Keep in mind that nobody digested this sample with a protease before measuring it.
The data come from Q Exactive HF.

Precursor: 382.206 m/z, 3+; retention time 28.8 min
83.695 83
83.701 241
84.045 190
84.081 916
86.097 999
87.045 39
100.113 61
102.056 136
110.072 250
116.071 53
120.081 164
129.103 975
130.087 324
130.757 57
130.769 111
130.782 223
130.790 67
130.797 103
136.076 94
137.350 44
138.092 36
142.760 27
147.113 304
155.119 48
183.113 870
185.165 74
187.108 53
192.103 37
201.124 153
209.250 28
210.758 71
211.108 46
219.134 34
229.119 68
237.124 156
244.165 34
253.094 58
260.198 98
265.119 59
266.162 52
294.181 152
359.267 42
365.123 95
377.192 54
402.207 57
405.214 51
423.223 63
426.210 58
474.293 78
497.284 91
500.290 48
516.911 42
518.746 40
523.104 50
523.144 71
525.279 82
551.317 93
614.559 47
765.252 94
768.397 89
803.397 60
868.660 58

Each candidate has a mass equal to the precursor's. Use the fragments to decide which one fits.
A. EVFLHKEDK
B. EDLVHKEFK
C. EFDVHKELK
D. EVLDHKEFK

D - EVLDHKEFK. Looking at matched b and y ions, we get 2 for A, 5 for B, 2 for C and 8 for D.

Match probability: 99%
Annotation:
84.045: immonium E-H2O
84.081: immonium K-NH3
86.097: immonium L/I
102.056: a1
110.072: immonium H
120.081: immonium F
129.103: y1-H2O
130.087: y1-NH3
147.113: y1
201.124: a2
211.108: b2-H2O
229.119: b2
294.181: y2
402.207: y6^2
405.214: y3-H2O
423.223: y3
426.210: b7^2
551.317: y4
803.397: y6